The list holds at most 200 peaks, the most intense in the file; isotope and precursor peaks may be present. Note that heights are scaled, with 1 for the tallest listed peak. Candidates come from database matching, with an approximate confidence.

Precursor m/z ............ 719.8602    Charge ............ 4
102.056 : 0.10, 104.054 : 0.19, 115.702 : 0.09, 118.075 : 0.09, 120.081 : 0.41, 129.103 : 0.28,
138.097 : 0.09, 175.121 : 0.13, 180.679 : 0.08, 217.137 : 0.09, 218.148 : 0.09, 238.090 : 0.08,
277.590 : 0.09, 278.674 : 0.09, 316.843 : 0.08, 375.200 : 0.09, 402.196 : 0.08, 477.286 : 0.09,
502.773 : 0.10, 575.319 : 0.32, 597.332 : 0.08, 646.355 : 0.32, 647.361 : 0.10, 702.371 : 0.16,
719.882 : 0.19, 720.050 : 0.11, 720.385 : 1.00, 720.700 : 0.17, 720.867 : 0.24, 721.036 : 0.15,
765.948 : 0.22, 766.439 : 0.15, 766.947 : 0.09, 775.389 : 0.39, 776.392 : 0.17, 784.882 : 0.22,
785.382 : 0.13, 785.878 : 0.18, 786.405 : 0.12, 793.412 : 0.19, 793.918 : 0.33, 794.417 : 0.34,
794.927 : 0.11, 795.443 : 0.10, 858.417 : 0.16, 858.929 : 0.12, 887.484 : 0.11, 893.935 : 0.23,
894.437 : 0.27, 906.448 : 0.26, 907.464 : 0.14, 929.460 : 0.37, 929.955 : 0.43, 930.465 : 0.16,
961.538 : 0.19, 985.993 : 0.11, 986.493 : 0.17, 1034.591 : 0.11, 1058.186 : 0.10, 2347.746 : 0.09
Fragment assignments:
175.121 y1 +R
375.200 y3 +AE
575.319 y5 +SL
646.355 y6 +A
775.389 y7 +E
906.448 y8 +M
402.196 b4
784.882 b15 2+
858.417 b16 2+ +F
893.935 b17 2+ +A
929.460 b18 2+ +A
985.993 b19 2+ +L
102.056 immonium E
104.054 immonium M
120.081 immonium F
647.361 y6 M+1
776.392 y7 M+1
785.382 b15 2+ M+1
785.878 b15 2+ M+2
894.437 b17 2+ M+1
929.955 b18 2+ M+1
930.465 b18 2+ M+2
986.493 b19 2+ M+1
Sequences that fit: {"ADKSPDTKELPAEGEFAALMEASLAER": "strong, 90%"}
PTMs: none | Calculated mass: 2875.3910 Da | Mass error: +7.2 ppm | Cleavages seen: 11 of 26 | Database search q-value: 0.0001 | From protein: 30S ribosomal protein S1 (C3Y92_12240, A0A4P6HRL5) | Location: 2-28

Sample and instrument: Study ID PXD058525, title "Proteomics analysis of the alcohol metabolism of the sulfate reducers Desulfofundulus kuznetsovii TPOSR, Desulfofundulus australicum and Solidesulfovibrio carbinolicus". Recorded for this sample: material: cells; genotype: wild type; treatment: electron donor: methanol; dose: 20 mM; medium: sulfate basal medium with cobalt and vitamin B12; time: mid-exponential phase. Enzyme used for proteolysis: trypsin. Measured on Orbitrap Exploris 480 (HCD).